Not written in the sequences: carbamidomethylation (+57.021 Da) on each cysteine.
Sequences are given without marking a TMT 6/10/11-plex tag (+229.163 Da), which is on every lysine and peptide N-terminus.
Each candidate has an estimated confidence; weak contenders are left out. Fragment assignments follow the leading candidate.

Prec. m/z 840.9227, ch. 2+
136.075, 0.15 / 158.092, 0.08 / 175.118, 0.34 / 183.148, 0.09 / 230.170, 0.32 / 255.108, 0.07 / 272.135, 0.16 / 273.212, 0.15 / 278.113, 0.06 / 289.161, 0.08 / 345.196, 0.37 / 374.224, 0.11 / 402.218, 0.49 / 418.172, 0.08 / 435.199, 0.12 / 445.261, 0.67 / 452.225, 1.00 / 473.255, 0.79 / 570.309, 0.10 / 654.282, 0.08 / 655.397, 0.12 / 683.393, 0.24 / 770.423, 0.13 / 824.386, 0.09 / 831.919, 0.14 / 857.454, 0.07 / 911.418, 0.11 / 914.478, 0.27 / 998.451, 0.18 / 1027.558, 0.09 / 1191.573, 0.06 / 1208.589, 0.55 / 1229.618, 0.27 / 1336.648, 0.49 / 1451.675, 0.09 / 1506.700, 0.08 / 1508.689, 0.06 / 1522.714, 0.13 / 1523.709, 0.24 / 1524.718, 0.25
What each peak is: y1 at 175.118; y2 at 289.161; y3 at 452.225; y5 at 654.282; y7 at 824.386; y8 at 911.418; y9 at 998.451; y11 at 1208.589; y13 at 1336.648; b1 at 345.196; b2 at 402.218; b3 at 473.255; b4 at 570.309; b5 at 683.393; b6 at 770.423; b7 at 857.454; b8 at 914.478; b9 at 1027.558; b11 at 1229.618; y1-NH3 at 158.092; y2-NH3 at 272.135; y3-NH3 at 435.199; a2 at 374.224; a3 at 445.261; a5 at 655.397; prec-H2O++ at 831.919; YN internal at 278.113; Y immonium at 136.075; whole tag at 230.170
Candidate: DGAPLSSGISDYNR
Posterior probability: 99%
Mods: only the fixed ones | Chemical formula: C68[13C]4H114N19[15N]O26 | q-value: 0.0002 | Protein: Protein sidekick-2 (Sdk2, Q6V4S5) | Residues: 258-271 | Taxon: Mus musculus | Precursor neutral mass: 1679.831 Da | Residues whose order the peaks leave open: S10-D11

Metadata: Species listed for the study: Homo sapiens and Mus musculus. The study identifies ubiquitination substrates of the E3 ligase TRIM2 with ubiquitin-specific proximity labelling and TMT proteomics in transfected HEK293-T cells, maps TMEM106B ubiquitination sites and interactors, and profiles the full proteome of wild type versus TRIM2/TRIM3 double knockout mouse stem cell-derived neurons. Sample details: method: TMT isobaric labelling, high pH reversed-phase fractionation, nanoLC-MS/MS DDA; fraction: fraction 7. Proteins were proteolysed with trypsin. Peptide fragmentation: HCD.